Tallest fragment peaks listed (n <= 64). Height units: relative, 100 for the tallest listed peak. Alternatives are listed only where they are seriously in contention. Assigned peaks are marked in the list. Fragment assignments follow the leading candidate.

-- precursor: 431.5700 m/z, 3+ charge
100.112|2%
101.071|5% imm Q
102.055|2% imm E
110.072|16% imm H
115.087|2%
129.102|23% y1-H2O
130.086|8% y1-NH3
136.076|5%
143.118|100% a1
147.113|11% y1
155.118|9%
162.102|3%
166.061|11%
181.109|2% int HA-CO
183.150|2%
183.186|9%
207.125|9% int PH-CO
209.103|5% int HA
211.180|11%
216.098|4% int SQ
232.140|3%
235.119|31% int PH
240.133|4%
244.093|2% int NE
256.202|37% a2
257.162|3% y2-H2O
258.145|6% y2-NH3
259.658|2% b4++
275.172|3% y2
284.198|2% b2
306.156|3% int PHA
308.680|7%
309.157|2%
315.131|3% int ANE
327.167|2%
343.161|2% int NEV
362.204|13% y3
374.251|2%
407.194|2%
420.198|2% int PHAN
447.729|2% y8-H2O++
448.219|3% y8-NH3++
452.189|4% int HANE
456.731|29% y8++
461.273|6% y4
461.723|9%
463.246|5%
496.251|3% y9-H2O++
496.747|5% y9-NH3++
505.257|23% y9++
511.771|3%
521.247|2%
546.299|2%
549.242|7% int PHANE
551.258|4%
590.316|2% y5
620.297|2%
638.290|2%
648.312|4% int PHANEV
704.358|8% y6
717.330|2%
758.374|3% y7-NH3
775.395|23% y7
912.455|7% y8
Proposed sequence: [Carbamidomethyl]-LLPHANEVSQK - 0.70
Observed mass: 1291.688 Da

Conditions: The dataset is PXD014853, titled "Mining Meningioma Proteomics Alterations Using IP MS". Species: Homo sapiens. Sample conditions: material: brain tumor tissue lysate; treatment: immunoprecipitation with anti-ANXA2 antibody; extract: ANXA2 immunoprecipitate, SDS-PAGE separated. Proteins were subjected to digestion with trypsin. Fragmentation by HCD; spectra measured on Q Exactive.